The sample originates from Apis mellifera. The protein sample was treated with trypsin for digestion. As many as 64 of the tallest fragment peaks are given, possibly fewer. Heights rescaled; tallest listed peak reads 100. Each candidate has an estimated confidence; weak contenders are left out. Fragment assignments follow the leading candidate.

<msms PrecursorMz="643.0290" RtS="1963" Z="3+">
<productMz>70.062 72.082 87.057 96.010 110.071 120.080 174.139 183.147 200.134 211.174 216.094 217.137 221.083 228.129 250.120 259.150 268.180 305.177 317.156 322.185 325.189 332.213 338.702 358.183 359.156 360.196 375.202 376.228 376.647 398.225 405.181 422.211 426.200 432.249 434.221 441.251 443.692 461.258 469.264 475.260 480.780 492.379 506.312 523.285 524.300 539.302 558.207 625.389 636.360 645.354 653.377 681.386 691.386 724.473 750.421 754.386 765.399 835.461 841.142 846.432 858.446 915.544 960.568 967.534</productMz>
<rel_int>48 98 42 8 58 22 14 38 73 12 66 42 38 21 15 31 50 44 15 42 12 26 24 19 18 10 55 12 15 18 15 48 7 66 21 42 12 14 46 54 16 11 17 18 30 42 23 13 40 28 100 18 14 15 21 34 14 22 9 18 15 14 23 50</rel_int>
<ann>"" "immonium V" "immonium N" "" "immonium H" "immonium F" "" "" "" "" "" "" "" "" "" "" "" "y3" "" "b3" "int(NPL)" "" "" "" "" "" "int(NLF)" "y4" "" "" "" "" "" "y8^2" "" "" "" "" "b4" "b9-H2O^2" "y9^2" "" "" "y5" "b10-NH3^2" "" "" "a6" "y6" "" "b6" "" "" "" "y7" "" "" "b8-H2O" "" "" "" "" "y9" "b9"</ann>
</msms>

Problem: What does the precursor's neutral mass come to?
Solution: 1926.065 Da = 3 × (m/z − 1.00728).

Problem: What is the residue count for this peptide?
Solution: Its length is 18 residues.

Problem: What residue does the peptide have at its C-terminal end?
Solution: Lysine, written K.

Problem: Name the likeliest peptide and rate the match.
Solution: ALHFLAVTNPLNLFATGK, 0.99

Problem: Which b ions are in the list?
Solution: b3, b4, b6 and b9.

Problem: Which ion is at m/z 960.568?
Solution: The identity of the m/z 960.568 peak is y9: the last 9 residues (PLNLFATGK), charge 1+.